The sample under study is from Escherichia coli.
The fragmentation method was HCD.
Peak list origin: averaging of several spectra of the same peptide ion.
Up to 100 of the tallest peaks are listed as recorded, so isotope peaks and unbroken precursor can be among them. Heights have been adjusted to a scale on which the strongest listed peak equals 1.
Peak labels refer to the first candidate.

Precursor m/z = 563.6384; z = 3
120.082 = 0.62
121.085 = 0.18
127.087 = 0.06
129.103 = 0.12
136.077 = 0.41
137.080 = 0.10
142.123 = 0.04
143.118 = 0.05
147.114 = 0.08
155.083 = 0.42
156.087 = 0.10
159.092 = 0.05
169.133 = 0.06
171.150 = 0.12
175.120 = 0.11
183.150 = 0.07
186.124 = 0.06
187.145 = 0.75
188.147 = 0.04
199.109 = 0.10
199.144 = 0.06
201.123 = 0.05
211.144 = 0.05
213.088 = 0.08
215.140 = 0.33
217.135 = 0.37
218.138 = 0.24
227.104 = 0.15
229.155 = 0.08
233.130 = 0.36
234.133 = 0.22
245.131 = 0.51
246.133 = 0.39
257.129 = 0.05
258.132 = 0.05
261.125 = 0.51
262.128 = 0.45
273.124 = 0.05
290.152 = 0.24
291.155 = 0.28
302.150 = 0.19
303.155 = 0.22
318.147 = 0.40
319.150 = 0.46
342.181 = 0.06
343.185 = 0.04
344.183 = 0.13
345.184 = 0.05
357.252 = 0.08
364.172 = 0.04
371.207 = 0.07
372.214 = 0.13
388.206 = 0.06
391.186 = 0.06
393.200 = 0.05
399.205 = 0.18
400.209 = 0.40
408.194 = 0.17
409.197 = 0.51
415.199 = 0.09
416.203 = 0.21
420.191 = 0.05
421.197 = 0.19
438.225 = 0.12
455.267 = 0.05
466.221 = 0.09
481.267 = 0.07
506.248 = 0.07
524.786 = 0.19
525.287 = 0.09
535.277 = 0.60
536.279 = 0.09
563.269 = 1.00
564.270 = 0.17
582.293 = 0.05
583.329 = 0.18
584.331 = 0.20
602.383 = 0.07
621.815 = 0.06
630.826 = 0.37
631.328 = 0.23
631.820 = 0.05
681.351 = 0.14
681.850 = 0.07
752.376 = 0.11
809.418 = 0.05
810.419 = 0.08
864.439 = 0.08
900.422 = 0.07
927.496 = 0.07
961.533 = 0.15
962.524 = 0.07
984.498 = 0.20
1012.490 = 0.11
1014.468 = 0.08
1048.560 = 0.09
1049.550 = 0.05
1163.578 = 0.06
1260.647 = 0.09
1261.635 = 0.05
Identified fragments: 175.12 is y1 +R | 602.38 is y4 +KWL | 961.53 is y7 +PFD | 481.27 is y7(2+) | 1048.56 is y8 +S | 524.79 is y8(2+) | 1163.58 is y9 +D | 582.29 is y9(2+) | 1260.65 is y10 +P | 630.83 is y10(2+) | 681.35 is y11(2+) +T | 215.14 is b2 +TL | 621.82 is y10-H2O(2+) | 187.15 is a2 | 120.08 is immonium F | 159.09 is immonium W | 188.15 is a2 M+1 | 525.29 is y8(2+) M+1 | 631.33 is y10(2+) M+1 | 631.82 is y10(2+) M+2 | 681.85 is y11(2+) M+1 | 962.52 is y7 M+1 | 1049.55 is y8 M+1 | 1261.64 is y10 M+1
Likeliest peptide: TLITPDSPFDKWLR
Assignment confidence: 0.99
Elemental formula: C79H121N19O22
Matched intensity: 22%
Backbone bonds with an ion: 8 of 13
From protein: Cytochrome c peroxidase Ccp (ccp, P37197)
Species: Escherichia coli